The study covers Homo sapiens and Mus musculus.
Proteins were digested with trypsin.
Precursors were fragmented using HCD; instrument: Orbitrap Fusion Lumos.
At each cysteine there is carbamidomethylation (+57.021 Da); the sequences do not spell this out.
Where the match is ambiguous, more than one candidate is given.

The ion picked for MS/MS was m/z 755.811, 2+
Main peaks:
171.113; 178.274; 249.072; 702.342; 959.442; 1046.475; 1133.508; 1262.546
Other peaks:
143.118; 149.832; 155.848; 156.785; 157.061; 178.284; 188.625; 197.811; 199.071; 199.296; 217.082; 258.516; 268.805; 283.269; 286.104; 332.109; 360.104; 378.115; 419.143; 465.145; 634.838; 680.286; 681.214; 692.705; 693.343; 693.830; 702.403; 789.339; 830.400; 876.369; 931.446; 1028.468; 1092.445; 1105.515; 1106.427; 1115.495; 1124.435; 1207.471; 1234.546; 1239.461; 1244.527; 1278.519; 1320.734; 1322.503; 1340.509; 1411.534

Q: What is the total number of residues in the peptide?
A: The peptide is 14 residues long.

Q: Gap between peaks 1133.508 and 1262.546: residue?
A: Difference 129.038, in line with glutamate (E) (residue mass 129.043).

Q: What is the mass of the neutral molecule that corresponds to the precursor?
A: The expression (m/z − 1.00728) × 2 evaluates to 1509.607 Da.

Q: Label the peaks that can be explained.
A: y2 +DD 249.072, y3 +E 378.115, y4 +S 465.145, y10 1124.435, y11 +D 1239.461, y12 +T 1340.509, y13 +A 1411.534, b2 +VA 171.113, b8 830.400, b9 +E 959.442, b10 +S 1046.475, b11 +S 1133.508, b12 +E 1262.546, y3-H2O 360.104, y10-H2O 1106.427, y12-H2O 1322.503, b10-H2O 1028.468, b11-H2O 1115.495, b13-H2O 2+ 680.286, a2 143.118, a9 931.446, a11 1105.515, a12 1234.546, int. TD-H2O 199.071, int. TD 217.082, int. SED 332.109, int. SSED 419.143

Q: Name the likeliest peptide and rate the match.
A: VATDERSAESSEDD
Confidence: 99%
Other candidates: none

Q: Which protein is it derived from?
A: Uncharacterized protein NKAPD1 (NKAPD1, Q6ZUT1, Homo sapiens), residues 279 to 292.